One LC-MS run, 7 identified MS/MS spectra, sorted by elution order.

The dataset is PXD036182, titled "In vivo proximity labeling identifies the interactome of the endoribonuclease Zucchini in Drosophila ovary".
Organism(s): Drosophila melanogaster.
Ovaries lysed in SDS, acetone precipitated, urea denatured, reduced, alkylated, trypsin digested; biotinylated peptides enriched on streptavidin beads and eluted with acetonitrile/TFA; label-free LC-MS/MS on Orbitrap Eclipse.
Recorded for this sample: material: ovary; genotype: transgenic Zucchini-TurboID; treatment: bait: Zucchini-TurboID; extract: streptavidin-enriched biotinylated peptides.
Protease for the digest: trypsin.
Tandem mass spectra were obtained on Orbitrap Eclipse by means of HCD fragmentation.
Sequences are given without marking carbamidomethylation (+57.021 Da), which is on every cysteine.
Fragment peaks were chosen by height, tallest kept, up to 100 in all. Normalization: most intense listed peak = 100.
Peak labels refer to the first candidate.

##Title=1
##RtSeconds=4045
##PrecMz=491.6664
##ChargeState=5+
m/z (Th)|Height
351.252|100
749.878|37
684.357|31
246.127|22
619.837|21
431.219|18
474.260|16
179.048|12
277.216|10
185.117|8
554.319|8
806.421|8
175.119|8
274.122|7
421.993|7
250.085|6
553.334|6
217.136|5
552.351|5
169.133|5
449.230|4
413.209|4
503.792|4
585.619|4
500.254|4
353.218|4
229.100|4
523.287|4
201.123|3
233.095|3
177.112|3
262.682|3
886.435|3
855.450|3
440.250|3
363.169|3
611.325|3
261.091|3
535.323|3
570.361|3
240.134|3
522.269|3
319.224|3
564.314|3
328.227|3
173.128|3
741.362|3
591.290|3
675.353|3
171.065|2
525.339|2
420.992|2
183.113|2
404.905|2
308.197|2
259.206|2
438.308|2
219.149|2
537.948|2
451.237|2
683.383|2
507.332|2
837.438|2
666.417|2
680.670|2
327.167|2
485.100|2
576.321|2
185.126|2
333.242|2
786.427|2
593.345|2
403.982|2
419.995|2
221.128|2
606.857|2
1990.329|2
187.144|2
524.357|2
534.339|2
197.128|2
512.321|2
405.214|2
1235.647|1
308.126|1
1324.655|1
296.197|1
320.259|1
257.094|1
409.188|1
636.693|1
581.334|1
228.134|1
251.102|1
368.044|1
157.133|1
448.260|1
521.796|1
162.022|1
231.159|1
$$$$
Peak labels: 175.12 -> y1 +R | 503.79 -> y8^2 | 554.32 -> y9^2 +T | 619.84 -> y10^2 +M | 684.36 -> y11^2 +E | 749.88 -> y12^2 +M | 500.25 -> y12^3 | 806.42 -> y13^2 +L | 537.95 -> y13^3 | 886.44 -> y14^2 +C | 591.29 -> y14^3 | 570.36 -> b5 | 611.33 -> y10-NH3^2 | 675.35 -> y11-H2O^2 | 741.36 -> y12-NH3^2 | 240.13 -> b2-NH3 | 353.22 -> b3-NH3 | 177.11 -> b3-NH3^2 | 440.25 -> b4-NH3 | 552.35 -> b5-H2O | 553.33 -> b5-NH3 | 666.42 -> b6-NH3
Match: QKISLLCLMEMTFKRSAIER, fairly confident
Elemental formula: C106H184N30O30S3; Precursor error: -0.0 ppm; Measured neutral mass: 2453.296 Da

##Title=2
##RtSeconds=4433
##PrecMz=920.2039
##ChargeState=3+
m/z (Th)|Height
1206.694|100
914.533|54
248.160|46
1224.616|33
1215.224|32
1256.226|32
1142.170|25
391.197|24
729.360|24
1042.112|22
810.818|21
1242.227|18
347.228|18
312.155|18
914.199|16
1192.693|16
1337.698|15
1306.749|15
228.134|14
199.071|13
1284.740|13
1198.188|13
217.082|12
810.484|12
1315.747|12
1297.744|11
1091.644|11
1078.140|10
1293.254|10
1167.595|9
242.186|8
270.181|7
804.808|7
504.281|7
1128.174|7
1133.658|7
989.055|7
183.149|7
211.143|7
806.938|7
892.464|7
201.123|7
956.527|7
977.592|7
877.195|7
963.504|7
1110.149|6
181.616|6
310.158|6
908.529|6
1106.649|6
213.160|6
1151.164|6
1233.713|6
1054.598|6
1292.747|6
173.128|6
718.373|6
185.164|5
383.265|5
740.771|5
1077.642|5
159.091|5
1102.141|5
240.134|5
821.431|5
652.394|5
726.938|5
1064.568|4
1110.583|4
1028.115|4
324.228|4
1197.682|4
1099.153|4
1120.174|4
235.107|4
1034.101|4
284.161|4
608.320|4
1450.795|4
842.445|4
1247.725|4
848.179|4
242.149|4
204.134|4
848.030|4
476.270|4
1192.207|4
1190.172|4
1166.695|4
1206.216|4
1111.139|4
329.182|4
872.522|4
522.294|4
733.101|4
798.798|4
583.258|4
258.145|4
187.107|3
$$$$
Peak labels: 248.16 -> y2 +TK | 347.23 -> y3 +V | 476.27 -> y4 +E | 718.37 -> y7 +NGA | 1110.15 -> y19^2 | 1166.70 -> y20^2 +L | 1215.22 -> y21^2 +P | 810.48 -> y21^3 | 848.18 -> y22^3 +L | 877.20 -> y23^3 +S | 217.08 -> b2 +ES | 726.94 -> b12^2 | 1078.14 -> b18^2 | 1106.65 -> b19^2 +G | 1142.17 -> b20^2 +A | 1206.69 -> b21^2 +E | 1256.23 -> b22^2 +V | 1206.22 -> y21-H2O^2 | 199.07 -> b2-H2O | 312.16 -> b3-H2O | 522.29 -> b5-H2O | 1133.66 -> b20-NH3^2 | 1197.68 -> b21-H2O^2 | 1198.19 -> b21-NH3^2 | 1297.74 -> b23-H2O^2 | 914.20 -> precursor-H2O^3 | 914.53 -> precursor-NH3^3 | 173.13 -> int(SL-CO) | 183.15 -> int(LP-CO) | 201.12 -> int(SL) | 211.14 -> int(LP) | 235.11 -> int(YA) | 242.19 -> int(LK) | 324.23 -> int(LPL) | 810.82 -> y21^3 isotope
Match: ESLPLLIFLRNRLKYALNGAEVTK, fairly confident
Elemental formula: C127H212N34O34; Precursor error: -0.2 ppm; Measured neutral mass: 2757.590 Da
Further peaks fit a co-eluting peptide: INYLIGGFAAGGVFGAWK [z=2] - 228.13 -> b2 | 391.20 -> b3 | 504.28 -> b4 | 608.32 -> y5 | 821.43 -> y8 | 892.46 -> y9 | 963.50 -> y10 | 1167.60 -> y12 | 1224.62 -> y13 | 1337.70 -> y14

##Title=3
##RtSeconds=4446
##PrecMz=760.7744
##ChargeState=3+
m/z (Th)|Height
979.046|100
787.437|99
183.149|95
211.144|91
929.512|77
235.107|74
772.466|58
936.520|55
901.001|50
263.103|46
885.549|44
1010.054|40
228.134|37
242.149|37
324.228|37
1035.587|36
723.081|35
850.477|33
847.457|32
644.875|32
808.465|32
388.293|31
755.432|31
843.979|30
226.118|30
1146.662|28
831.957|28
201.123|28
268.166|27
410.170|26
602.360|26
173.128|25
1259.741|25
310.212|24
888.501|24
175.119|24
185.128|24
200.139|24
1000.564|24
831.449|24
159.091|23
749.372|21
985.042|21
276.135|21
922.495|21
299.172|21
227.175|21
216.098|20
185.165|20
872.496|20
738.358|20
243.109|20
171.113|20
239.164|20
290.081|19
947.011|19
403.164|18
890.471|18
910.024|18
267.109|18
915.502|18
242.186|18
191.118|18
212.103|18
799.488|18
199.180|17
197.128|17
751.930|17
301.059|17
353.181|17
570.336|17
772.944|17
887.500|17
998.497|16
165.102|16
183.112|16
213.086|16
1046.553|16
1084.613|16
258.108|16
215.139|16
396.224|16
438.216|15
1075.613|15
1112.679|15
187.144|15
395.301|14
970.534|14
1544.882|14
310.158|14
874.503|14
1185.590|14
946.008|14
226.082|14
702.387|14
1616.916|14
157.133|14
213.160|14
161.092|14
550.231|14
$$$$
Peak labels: 388.29 -> y3 +LKK | 1075.61 -> y9 | 1146.66 -> y10 +A | 1544.88 -> y14 | 772.94 -> y14^2 | 808.47 -> y15^2 +A | 872.50 -> y16^2 +Q | 929.51 -> y17^2 +N | 979.05 -> y18^2 +V | 723.08 -> y20^3 +PI | 211.14 -> b2 +LP | 324.23 -> b3 +I | 922.50 -> b9 | 1035.59 -> b10 +L | 947.01 -> b18^2 | 970.53 -> y18-NH3^2 | 183.15 -> a2 | 258.11 -> int(AGE) | 310.21 -> int(PIV)
Match: LPIVNQAGELVAMIARTDLKK, confident
Elemental formula: C101H178N28O29S; Precursor error: -0.9 ppm; Measured neutral mass: 2279.301 Da

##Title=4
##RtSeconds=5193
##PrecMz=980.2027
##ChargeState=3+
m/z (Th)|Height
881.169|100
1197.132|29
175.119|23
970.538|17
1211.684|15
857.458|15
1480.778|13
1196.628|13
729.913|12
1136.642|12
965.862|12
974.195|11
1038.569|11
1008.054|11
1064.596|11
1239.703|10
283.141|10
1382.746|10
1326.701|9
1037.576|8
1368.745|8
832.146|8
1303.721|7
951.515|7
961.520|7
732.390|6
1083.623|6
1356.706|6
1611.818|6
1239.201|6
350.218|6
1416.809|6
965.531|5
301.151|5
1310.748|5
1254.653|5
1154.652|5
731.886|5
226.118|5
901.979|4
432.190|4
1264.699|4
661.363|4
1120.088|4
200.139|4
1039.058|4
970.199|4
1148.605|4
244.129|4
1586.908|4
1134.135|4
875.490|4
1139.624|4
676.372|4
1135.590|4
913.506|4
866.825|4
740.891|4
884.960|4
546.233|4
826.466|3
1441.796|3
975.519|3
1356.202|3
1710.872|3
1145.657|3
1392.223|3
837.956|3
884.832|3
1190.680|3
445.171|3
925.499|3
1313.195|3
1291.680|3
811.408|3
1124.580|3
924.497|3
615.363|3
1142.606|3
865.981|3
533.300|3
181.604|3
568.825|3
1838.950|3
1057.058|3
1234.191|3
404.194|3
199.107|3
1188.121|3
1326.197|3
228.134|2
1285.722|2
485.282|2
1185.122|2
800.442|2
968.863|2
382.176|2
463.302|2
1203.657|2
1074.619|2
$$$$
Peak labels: 175.12 -> y1 +R | 533.30 -> y5 | 661.36 -> y6 +Q | 729.91 -> y14^2 | 837.96 -> y16^2 +SE | 901.98 -> y17^2 +Q | 951.52 -> y18^2 +V | 1008.05 -> y19^2 +L | 1064.60 -> y20^2 +I | 881.17 -> y24^3 | 445.17 -> b4 | 811.41 -> b7 +PLR | 924.50 -> b8 +I | 1037.58 -> b9 +L | 1136.64 -> b10 +V | 568.83 -> b10^2 | 1264.70 -> b11 +Q | 676.37 -> b12^2 +S | 1480.78 -> b13 +E | 740.89 -> b13^2 | 1611.82 -> b14 +M | 1710.87 -> b15 +V | 1838.95 -> b17 +GA | 1139.62 -> b21^2 | 1203.66 -> b22^2 +Q | 1326.20 -> b25^2 +GST | 1382.75 -> b26^2 +I | 800.44 -> y7-NH3 | 857.46 -> y8-NH3 | 970.54 -> y9-NH3 | 485.28 -> y9-H2O^2 | 1083.62 -> y10-NH3 | 1154.65 -> y11-NH3 | 1211.68 -> y12-NH3 | 1310.75 -> y13-NH3 | 1441.80 -> y14-NH3 | 1134.14 -> y21-NH3^2 | 1190.68 -> y22-NH3^2 | 1239.20 -> y23-NH3^2 | 731.89 -> b13-H2O^2 | 974.20 -> precursor-H2O^3 | 200.14 -> int(VQ-CO) | 228.13 -> int(VQ) | 732.39 -> b13-H2O^2 isotope | 925.50 -> b8 isotope | 1239.70 -> y23-NH3^2 isotope
Match: [Gln->pyro-Glu]-QADFPLRILVQSEMVGAIIGRQGSTIR, confident
Elemental formula: C129H216N38O38S; Precursor error: +0.1 ppm; Measured neutral mass: 2937.586 Da

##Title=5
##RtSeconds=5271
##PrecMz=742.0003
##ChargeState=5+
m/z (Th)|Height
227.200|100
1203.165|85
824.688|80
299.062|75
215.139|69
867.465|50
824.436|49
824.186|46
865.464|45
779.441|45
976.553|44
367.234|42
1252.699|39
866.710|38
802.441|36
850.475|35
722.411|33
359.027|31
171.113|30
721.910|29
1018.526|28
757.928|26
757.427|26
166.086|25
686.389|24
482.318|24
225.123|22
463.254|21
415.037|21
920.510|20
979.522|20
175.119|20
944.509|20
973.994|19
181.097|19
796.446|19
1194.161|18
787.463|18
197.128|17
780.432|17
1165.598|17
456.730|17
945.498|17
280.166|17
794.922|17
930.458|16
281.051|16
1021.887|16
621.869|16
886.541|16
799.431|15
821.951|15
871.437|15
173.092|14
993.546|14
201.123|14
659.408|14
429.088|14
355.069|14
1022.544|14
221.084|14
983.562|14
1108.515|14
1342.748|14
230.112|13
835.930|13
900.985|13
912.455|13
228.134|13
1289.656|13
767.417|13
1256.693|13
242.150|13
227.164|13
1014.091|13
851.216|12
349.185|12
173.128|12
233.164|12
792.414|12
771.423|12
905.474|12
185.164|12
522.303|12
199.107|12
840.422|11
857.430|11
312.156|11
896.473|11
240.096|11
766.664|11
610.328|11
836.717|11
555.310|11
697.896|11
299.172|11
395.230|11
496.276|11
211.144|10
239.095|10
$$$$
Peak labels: 175.12 -> y1 +R | 621.87 -> y10^2 | 686.39 -> y11^2 +E | 721.91 -> y12^2 +A | 757.43 -> y13^2 +A | 821.95 -> y14^2 +E | 865.46 -> y15^2 +S | 900.99 -> y16^2 +A | 944.51 -> y17^2 +S | 792.41 -> y21^3 | 1021.89 -> y27^3 | 225.12 -> b2-H2O | 395.23 -> b4-H2O | 496.28 -> b5-H2O | 930.46 -> b9-H2O | 771.42 -> b14-NH3^2 | 215.14 -> a2 | 722.41 -> y12^2 isotope | 757.93 -> y13^2 isotope
Match: ELGITESFAVKRQVLM[Oxidation]SASEAAEMILRVDNIIR, fairly confident
Elemental formula: C160H273N45O51S2; Precursor error: +1.6 ppm; Measured neutral mass: 3704.965 Da

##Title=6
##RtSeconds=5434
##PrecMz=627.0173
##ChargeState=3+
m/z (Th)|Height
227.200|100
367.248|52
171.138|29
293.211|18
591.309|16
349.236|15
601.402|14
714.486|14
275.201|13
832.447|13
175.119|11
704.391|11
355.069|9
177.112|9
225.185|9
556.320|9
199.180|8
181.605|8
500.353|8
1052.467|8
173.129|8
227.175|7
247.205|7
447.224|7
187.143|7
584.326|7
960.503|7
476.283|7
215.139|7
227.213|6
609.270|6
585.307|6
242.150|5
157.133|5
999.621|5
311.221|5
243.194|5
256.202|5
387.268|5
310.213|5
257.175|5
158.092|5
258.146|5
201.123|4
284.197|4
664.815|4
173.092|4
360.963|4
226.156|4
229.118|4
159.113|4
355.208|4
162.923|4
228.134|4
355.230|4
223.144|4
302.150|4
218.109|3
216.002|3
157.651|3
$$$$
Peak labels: 175.12 -> y1 +R | 387.27 -> y3 +LV | 500.35 -> y4 +L | 601.40 -> y5 +T | 714.49 -> y6 +L | 999.62 -> y9 +GDI | 1052.47 -> b10 | 158.09 -> y1-NH3 | 349.24 -> y6-NH3^2 | 159.11 -> a2
Match: VSFTGQM[Oxidation]LGDILTLLVR, fairly confident
Elemental formula: C84H143N21O25S; Precursor error: +0.9 ppm; Measured neutral mass: 1878.030 Da

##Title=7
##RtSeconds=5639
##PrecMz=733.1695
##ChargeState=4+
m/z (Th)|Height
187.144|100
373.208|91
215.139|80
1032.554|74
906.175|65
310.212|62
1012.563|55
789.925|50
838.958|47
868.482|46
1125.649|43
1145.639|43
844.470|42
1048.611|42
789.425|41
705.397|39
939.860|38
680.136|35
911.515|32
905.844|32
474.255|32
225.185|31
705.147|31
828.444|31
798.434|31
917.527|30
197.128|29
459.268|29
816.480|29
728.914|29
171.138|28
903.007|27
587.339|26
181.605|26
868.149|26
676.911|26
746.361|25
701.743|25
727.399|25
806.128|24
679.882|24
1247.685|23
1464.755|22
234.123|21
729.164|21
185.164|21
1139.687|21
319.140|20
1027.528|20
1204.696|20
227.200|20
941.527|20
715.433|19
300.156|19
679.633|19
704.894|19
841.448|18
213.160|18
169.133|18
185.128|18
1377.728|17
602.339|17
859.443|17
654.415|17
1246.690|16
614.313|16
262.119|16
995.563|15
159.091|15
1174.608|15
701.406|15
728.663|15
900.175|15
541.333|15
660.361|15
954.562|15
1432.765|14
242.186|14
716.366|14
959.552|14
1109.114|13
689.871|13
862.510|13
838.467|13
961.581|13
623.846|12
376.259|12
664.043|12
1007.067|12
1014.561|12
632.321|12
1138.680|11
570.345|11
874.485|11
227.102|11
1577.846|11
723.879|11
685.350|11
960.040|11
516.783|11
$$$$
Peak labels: 373.21 -> y3 +PEK | 474.26 -> y4 +T | 587.34 -> y5 +L | 715.43 -> y6 +K | 816.48 -> y7 +T | 917.53 -> y8 +T | 459.27 -> y8^2 | 1032.55 -> y9 +D | 516.78 -> y9^2 | 1145.64 -> y10 +L | 1246.69 -> y11 +T | 623.85 -> y11^2 | 1377.73 -> y12 +M | 1464.76 -> y13 +S | 1577.85 -> y14 +L | 789.43 -> y14^2 | 838.96 -> y15^2 +V | 903.01 -> y16^2 +K | 602.34 -> y16^3 | 959.55 -> y17^2 +I | 701.41 -> y19^3 +LA | 1109.11 -> y20^2 +D | 806.13 -> y22^3 +AK | 844.47 -> y23^3 +D | 868.15 -> y24^3 +A | 905.84 -> y25^3 +L | 679.63 -> y25^4 | 704.89 -> y26^4 +T | 215.14 -> b2 +LT | 828.44 -> b8 | 941.53 -> b9 +L | 1012.56 -> b10 +A | 1125.65 -> b11 +I | 676.91 -> b13^2 +KV | 1007.07 -> b19^2 | 705.40 -> b20^3 +T | 723.88 -> y13-H2O^2 | 197.13 -> b2-H2O | 310.21 -> b3-H2O | 187.14 -> a2 | 728.66 -> precursor-H2O^4 | 728.91 -> precursor-NH3^4 | 185.13 -> int(LA) | 185.16 -> int(VL-CO) | 213.16 -> int(VL) | 227.10 -> int(PE) | 242.19 -> int(IK) | 300.16 -> int(LAD) | 679.88 -> y25^4 isotope | 680.14 -> y25^4 2nd isotope | 701.74 -> y19^3 isotope | 705.15 -> y26^4 isotope | 729.16 -> precursor-NH3^4 isotope | 789.93 -> y14^2 isotope | 868.48 -> y24^3 isotope | 906.18 -> y25^3 isotope | 1247.69 -> y11 isotope
Match: LTLADAKDLAIKVLSMTLDTTKLTPEK, confident
Elemental formula: C130H229N31O42S; Precursor error: +1.1 ppm; Measured neutral mass: 2928.649 Da